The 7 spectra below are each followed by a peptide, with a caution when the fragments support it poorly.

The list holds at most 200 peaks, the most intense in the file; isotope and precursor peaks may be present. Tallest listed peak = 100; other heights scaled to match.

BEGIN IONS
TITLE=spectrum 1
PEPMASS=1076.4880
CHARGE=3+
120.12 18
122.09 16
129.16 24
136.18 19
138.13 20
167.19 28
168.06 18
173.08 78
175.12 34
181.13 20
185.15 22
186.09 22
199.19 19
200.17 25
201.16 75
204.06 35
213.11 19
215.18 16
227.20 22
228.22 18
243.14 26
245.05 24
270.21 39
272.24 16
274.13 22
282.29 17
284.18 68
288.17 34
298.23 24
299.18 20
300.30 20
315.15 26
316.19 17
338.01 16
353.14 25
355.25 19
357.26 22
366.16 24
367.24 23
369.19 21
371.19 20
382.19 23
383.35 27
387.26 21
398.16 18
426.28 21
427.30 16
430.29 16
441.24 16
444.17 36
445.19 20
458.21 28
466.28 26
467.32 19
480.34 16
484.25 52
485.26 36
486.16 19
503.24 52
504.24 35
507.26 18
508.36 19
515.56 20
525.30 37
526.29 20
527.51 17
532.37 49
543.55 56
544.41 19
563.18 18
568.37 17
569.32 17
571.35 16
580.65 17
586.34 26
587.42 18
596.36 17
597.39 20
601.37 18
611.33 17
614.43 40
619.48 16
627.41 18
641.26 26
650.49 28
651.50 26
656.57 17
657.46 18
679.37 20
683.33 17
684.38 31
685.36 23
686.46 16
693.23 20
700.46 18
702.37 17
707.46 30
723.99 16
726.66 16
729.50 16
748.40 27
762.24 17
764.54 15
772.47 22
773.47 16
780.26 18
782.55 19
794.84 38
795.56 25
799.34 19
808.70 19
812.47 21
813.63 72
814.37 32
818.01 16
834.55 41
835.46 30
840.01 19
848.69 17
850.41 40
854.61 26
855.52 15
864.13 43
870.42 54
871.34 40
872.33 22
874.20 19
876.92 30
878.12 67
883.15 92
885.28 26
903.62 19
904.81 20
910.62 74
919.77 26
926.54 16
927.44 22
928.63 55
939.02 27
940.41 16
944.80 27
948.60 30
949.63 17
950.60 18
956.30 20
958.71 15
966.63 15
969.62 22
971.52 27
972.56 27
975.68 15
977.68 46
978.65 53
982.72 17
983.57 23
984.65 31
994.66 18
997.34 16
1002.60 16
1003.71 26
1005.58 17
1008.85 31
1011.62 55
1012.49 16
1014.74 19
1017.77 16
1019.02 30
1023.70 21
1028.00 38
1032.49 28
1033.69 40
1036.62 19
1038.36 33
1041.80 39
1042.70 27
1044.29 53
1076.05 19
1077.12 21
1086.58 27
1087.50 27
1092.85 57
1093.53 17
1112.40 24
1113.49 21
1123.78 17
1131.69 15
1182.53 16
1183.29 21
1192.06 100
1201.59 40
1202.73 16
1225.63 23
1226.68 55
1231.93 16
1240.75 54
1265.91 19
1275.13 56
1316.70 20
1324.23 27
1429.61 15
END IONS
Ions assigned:
175.12,y1
532.37,y4
619.48,y5
834.55,y7
1086.58,y9
1201.59,y10
813.63,y14^2
864.13,y15^2
928.63,y16^2
1092.85,y19^2
1192.06,y21^2
794.84,y21^3
1275.13,y22^2
883.15,y23^3
201.16,b2
288.17,b3
679.37,b6
484.25,b5-98
748.40,b7-98
173.08,a2
1044.29,precursor-98^3
120.12,Imm-F
1202.73,y10 13C
Hits:
#1 TVSLT[+79.9663]PS[+79.9663]PTTQVETPDLVDHDNTSPLFR: leaning
#2 TVS[+79.9663]LTPS[+79.9663]PTTQVETPDLVDHDNTSPLFR: doubtful
The fragments leave the site open.
Species: Homo sapiens
Precursor neutral mass: 3226.442 Da

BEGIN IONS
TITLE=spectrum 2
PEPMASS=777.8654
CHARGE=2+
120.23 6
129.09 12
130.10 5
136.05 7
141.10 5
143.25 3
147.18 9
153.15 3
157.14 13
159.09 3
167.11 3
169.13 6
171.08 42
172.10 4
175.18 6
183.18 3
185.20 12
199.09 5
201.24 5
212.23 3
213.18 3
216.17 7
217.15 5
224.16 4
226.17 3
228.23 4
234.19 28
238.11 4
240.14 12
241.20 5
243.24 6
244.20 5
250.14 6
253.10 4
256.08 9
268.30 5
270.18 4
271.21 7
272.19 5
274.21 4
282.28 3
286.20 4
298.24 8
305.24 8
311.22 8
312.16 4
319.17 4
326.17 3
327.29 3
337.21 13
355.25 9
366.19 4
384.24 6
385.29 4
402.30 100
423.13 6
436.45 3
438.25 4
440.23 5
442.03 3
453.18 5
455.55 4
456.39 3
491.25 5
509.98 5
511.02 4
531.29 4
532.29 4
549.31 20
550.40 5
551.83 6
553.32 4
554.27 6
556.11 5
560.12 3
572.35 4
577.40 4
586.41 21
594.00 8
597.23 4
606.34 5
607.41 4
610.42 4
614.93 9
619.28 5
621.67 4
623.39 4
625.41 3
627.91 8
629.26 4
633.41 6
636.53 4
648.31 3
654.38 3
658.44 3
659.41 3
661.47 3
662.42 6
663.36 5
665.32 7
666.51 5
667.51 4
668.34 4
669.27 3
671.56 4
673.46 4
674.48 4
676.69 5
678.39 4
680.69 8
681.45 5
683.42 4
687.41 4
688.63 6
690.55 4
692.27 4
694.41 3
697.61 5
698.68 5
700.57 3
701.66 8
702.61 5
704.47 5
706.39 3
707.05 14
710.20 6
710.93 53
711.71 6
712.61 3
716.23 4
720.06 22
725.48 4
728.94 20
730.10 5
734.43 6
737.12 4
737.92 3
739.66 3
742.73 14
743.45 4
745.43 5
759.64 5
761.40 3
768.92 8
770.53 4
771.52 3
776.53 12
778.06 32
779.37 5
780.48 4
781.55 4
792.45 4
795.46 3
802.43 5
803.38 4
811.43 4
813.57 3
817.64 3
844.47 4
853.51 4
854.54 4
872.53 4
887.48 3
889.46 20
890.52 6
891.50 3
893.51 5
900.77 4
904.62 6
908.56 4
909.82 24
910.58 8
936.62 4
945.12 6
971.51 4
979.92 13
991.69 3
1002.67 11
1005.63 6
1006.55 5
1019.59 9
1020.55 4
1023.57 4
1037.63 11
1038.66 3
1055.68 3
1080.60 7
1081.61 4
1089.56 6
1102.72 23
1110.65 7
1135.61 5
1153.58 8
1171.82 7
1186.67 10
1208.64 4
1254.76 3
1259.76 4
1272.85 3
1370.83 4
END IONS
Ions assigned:
147.18,y1
234.19,y2
305.24,y3
402.30,y4
549.31,y5
662.42,y6
904.62,y8
1005.63,y9
1102.72,y10
185.20,b2
286.20,b3
453.18,b4
1153.58,b10
129.09,y1-18
216.17,y2-18
384.24,y4-18
586.41,y11-98^2
167.11,b2-18
355.25,b4-98
553.32,b6-98
795.46,b8-98
908.56,b9-98
157.14,a2
728.94,precursor-98^2
768.92,precursor-18^2
120.23,Imm-F
550.40,y5 13C
Hits:
#1 SPTS[+79.9663]PTQNLFPASK: fairly confident
#2 SPT[+79.9663]SPTQNLFPASK: doubtful
The fragments leave the site open.
Matched intensity: 26%
Backbone bonds with an ion: 11 of 13
Species: Homo sapiens
Precursor neutral mass: 1553.716 Da

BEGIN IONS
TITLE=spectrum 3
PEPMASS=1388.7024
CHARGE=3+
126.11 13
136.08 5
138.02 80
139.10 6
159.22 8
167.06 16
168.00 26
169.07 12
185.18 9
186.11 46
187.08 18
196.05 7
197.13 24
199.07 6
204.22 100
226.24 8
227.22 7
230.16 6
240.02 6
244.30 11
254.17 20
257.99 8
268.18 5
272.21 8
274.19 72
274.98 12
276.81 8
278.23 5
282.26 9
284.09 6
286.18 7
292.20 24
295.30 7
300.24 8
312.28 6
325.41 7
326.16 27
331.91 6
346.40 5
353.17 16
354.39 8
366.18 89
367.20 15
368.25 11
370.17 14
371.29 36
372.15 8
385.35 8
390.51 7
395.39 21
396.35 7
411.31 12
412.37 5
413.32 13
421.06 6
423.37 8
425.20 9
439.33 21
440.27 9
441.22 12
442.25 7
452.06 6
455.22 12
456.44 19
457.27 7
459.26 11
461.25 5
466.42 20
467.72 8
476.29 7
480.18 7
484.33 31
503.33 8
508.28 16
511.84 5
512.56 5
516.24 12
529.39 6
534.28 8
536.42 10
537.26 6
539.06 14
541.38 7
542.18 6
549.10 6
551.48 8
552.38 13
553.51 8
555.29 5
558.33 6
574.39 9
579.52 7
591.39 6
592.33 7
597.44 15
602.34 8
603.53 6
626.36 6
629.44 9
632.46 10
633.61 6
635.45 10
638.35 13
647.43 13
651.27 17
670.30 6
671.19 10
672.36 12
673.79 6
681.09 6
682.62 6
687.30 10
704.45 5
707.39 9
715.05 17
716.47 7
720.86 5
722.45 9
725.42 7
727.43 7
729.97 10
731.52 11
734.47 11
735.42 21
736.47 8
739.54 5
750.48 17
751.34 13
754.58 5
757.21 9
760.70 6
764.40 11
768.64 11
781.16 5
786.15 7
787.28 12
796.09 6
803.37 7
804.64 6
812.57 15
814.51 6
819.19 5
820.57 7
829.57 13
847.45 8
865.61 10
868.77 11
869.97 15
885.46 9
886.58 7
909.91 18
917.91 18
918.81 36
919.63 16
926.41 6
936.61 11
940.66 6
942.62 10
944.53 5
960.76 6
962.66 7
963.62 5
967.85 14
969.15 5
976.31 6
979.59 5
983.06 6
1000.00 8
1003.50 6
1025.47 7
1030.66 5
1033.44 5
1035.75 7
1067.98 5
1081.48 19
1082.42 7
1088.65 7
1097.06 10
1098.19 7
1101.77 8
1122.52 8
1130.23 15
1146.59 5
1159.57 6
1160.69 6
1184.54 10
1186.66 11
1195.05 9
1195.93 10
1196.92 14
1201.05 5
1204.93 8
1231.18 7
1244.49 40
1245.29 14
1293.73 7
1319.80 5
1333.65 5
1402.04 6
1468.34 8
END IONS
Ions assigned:
244.30,y2
411.31,y3
638.35,y6
735.42,y7
1130.23,y21^2
1244.49,y23^2
185.18,b2
272.21,b3
371.29,b4
484.33,b5
597.44,b6
847.45,b8
962.66,b9
370.17,y4-98
441.22,y5-98
918.81,y18-98^2
254.17,b3-18
353.17,b4-18
466.42,b5-18
186.11,b4^2 or y4-98^2
1081.48,y20^2 or y21-98^2
136.08,Imm-Y
372.15,b4 13C
736.47,y7 13C
963.62,b9 13C
Hits:
#1 LASVLLYSDYGIGEVPVEPLDVPLPSTIRPAS[+79.9663]PVAGS[+79.9663]PK: leaning
#2 LASVLLYSDYGIGEVPVEPLDVPLPS[+79.9663]TIRPASPVAGS[+79.9663]PK: doubtful
#3 LASVLLYSDYGIGEVPVEPLDVPLPST[+79.9663]IRPASPVAGS[+79.9663]PK: doubtful
The fragments leave the site open.
Species: Homo sapiens
Precursor neutral mass: 4163.085 Da

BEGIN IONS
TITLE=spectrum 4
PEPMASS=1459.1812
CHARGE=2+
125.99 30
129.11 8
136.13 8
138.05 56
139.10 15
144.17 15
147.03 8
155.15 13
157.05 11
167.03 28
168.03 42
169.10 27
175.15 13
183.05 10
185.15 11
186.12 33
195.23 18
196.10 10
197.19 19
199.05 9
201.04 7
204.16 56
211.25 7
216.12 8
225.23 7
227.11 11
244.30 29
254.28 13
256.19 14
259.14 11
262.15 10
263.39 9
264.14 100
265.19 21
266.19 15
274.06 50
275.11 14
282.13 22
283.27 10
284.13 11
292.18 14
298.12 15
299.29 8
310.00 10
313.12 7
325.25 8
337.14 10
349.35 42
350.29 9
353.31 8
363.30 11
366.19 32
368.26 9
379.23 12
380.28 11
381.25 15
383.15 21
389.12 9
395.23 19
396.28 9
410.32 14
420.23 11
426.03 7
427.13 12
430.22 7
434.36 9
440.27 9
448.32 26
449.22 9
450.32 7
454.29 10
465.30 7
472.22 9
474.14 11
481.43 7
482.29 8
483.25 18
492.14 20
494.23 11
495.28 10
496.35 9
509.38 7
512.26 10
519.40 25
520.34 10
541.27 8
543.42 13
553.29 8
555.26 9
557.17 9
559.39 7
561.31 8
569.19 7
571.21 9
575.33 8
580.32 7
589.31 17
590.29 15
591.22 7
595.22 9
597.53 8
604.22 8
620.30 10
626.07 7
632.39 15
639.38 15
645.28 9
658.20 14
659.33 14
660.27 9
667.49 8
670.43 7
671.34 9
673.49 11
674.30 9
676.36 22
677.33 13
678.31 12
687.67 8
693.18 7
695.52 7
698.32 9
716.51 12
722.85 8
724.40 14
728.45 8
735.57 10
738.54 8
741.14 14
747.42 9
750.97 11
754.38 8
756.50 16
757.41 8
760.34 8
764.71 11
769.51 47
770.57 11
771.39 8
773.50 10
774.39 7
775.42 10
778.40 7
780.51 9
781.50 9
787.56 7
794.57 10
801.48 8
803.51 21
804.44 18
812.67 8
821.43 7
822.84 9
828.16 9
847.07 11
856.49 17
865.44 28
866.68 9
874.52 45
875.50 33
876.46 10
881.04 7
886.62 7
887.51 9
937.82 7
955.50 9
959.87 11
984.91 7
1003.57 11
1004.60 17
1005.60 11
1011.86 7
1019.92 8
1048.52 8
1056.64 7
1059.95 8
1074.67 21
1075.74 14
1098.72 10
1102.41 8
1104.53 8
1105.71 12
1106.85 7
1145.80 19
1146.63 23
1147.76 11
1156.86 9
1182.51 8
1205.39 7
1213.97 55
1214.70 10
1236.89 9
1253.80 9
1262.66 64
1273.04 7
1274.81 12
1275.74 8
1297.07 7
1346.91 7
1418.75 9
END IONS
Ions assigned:
175.15,y1
262.15,y2
349.35,y3
448.32,y4
519.40,y5
632.39,y6
803.51,y8
874.52,y9
1003.57,y10
1074.67,y11
1145.80,y12
590.29,b5
774.39,b7
1214.70,b11
430.22,y4-18
728.45,y7-18
856.49,y9-18
1056.64,y11-18
211.25,b2-18
298.12,b3-98
395.23,b4-98
589.31,b6-98
676.36,b7-98
886.62,b9-98
368.26,a3
465.30,a4
773.50,b8-98 or y16^2
1274.81,y13 or b13-98
350.29,y3 13C
449.22,y4 13C
520.34,y5 13C
591.22,b5 13C
677.33,b7-98 13C
1075.74,y11 13C
Hits:
#1 LDS[+79.9663]PPPSPITEASEAAEAAEAGNLAVSSR: tentative
#2 LDSPPPS[+79.9663]PITEASEAAEAAEAGNLAVSSR: doubtful
#3 LDSPPPSPITEAS[+79.9663]EAAEAAEAGNLAVSSR: doubtful
#4 LDSPPPSPIT[+79.9663]EASEAAEAAEAGNLAVSSR: doubtful
The fragments leave the site open.
Species: Homo sapiens
Precursor neutral mass: 2916.348 Da

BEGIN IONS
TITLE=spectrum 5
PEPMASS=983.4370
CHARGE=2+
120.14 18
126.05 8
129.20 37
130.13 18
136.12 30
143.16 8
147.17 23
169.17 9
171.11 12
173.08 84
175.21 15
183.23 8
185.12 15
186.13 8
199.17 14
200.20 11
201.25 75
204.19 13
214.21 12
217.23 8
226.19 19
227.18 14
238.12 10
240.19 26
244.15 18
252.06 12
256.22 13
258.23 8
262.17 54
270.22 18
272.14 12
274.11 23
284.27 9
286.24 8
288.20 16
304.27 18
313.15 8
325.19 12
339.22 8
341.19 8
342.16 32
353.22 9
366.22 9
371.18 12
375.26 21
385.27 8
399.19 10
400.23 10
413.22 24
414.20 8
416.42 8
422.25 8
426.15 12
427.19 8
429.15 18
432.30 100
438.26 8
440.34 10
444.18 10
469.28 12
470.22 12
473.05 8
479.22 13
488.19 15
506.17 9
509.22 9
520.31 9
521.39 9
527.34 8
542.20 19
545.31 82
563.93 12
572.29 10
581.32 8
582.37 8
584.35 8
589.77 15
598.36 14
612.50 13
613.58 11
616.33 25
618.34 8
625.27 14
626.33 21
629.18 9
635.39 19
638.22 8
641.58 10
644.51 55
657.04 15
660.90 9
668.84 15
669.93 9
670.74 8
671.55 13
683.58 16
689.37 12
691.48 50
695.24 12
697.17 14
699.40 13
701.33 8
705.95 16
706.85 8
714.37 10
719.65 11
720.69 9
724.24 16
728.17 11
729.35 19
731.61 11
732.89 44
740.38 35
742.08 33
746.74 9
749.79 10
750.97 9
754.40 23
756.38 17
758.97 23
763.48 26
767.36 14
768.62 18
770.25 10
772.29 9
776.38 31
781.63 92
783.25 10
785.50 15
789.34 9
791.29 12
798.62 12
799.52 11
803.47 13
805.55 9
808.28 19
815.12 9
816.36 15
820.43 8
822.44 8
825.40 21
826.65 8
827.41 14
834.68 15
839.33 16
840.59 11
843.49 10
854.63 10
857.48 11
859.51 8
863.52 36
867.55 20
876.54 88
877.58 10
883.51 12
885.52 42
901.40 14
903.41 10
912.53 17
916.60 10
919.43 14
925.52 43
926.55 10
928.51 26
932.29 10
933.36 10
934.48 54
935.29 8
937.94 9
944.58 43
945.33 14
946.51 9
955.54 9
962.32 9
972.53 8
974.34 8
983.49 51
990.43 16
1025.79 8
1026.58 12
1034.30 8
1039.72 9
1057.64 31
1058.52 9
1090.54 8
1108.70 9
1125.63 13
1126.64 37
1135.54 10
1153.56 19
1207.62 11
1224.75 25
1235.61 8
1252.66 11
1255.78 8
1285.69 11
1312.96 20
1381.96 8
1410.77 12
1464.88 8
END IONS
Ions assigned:
147.17,y1
262.17,y2
375.26,y3
432.30,y4
545.31,y5
644.51,y6
781.63,y7
944.58,y8
473.05,y8^2
1057.64,y9
1224.75,y10
1410.77,y12
201.25,b2
288.20,b3
742.08,b7
129.20,y1-18
527.34,y5-18
1126.64,y10-98
1255.78,y11-98
740.38,y13-98^2
183.23,b2-18
270.22,b3-18
371.18,b4-18
724.24,b7-18
173.08,a2
714.37,a7
934.48,precursor-98^2
974.34,precursor-18^2
136.12,Imm-Y
1058.52,y9 13C
Hits:
#1 SLSTS[+79.9663]GES[+79.9663]LYHVLGLDK: tentative
#2 SLST[+79.9663]SGES[+79.9663]LYHVLGLDK: doubtful
#3 SLS[+79.9663]TSGES[+79.9663]LYHVLGLDK: doubtful
The fragments leave the site open.
Species: Homo sapiens
Precursor neutral mass: 1964.859 Da

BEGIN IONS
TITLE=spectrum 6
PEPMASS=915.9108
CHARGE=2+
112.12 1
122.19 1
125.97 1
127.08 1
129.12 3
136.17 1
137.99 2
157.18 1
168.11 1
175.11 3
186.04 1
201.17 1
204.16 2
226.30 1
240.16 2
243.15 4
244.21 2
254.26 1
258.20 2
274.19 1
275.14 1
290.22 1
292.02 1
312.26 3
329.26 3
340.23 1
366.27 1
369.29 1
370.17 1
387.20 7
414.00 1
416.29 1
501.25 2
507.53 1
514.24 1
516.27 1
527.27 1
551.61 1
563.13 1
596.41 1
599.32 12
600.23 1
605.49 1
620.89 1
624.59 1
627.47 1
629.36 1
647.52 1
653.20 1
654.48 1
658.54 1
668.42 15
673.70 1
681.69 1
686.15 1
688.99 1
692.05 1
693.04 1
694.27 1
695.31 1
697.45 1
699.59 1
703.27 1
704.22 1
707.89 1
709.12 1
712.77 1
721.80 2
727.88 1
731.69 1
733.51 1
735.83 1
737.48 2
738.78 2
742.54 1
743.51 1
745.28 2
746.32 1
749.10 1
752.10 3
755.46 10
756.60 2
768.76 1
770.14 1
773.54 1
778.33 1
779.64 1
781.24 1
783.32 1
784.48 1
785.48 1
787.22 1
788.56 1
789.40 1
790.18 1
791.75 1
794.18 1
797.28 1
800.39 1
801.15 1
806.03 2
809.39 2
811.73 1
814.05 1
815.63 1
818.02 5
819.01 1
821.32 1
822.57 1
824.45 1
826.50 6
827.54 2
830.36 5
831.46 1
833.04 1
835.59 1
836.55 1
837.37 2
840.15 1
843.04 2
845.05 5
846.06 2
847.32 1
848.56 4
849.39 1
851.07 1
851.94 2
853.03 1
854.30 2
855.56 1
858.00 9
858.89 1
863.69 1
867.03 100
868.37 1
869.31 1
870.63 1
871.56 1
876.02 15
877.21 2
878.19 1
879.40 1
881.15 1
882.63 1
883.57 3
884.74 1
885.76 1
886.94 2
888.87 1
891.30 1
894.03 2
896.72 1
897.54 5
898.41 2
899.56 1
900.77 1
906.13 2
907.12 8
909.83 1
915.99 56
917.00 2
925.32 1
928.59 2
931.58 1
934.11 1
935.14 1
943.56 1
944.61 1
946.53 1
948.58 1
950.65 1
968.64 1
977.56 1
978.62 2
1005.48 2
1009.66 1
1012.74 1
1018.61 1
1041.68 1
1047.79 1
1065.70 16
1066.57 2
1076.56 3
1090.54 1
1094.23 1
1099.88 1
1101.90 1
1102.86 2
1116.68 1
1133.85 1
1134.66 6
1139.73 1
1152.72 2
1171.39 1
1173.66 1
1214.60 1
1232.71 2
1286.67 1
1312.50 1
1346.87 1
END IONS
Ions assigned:
175.11,y1
329.26,y3
755.46,y9
826.50,y10
897.54,y11
1065.70,y13
1232.71,y14
387.20,b3
599.32,b5
1005.48,b9
1076.56,b10
312.26,y3-17
1134.66,y14-98
668.42,b6-98
867.03,precursor-98^2
907.12,precursor-18^2
600.23,b5 13C
756.60,y9 13C
827.54,y10 13C
898.41,y11 13C
1066.57,y13 13C
Hits:
#1 TERPDS[+79.9663]PAAAPGSGGAPGR: confident
Matched intensity: 41%
Backbone bonds with an ion: 8 of 18
Species: Homo sapiens
Precursor neutral mass: 1829.807 Da

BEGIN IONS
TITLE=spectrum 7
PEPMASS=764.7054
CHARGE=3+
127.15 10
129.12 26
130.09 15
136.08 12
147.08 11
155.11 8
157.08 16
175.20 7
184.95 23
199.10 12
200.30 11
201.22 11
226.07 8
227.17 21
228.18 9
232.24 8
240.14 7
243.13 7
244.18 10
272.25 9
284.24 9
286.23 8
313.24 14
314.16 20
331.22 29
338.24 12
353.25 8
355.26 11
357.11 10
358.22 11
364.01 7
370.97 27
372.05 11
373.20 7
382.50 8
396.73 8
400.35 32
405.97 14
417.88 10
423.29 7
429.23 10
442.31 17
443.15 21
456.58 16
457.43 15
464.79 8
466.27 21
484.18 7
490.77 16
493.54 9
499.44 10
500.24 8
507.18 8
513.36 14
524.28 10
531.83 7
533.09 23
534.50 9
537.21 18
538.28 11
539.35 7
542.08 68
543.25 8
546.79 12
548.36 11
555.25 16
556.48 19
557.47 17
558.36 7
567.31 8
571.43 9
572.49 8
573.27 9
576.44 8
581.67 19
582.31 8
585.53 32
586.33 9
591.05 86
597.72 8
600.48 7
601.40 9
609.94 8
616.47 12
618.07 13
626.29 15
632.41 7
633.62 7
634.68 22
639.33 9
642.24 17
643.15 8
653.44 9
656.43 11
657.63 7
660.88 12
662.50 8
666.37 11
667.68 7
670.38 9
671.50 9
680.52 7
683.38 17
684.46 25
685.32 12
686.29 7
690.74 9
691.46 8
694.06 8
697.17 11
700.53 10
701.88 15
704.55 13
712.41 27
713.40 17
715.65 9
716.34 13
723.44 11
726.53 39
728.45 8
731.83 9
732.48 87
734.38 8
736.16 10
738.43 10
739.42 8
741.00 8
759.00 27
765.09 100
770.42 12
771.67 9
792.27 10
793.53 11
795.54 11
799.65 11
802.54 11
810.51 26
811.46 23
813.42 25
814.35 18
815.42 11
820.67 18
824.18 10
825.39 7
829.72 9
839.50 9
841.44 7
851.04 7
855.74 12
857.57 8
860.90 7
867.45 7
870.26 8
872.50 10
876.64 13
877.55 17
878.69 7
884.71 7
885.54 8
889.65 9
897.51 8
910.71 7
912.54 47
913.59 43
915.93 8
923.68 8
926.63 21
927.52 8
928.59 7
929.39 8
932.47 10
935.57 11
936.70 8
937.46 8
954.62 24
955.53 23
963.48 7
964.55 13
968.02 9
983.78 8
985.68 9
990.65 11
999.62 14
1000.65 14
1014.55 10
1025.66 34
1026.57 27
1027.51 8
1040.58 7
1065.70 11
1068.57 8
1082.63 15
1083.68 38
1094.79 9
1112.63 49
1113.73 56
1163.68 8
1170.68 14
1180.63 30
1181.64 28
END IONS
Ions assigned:
331.22,y3
626.29,y5
713.40,y6
810.51,y7
897.51,y8
954.62,y9
1083.68,y10
1180.63,y11
591.05,y11^2
442.31,b4
684.46,b6
813.42,b7
912.54,b8
1025.66,b9
1112.63,b10
400.35,y4-98
712.41,y7-98
585.53,y12-98^2
286.23,a3
542.08,y11-98^2 or y10^2
732.48,precursor-98^3
759.00,precursor-18^3
685.32,b6 13C
1026.57,b9 13C
1181.64,y11 13C
Hits:
#1 SPEKIEEVLSPEGSPSKS[+79.9663]PSK: fairly confident
Matched intensity: 28%
Backbone bonds with an ion: 13 of 20
Species: Homo sapiens
Precursor neutral mass: 2291.094 Da

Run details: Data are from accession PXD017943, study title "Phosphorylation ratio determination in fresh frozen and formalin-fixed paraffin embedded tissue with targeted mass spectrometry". Organism: Homo sapiens. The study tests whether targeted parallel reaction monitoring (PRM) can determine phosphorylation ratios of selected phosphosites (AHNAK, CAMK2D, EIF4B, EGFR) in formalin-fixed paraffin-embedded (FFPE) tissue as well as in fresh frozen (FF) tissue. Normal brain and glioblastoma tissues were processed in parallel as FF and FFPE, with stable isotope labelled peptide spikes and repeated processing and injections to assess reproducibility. Mass spectrometer used: Orbitrap Fusion Lumos. MS2 resolution: low (0.5 m/z tolerance).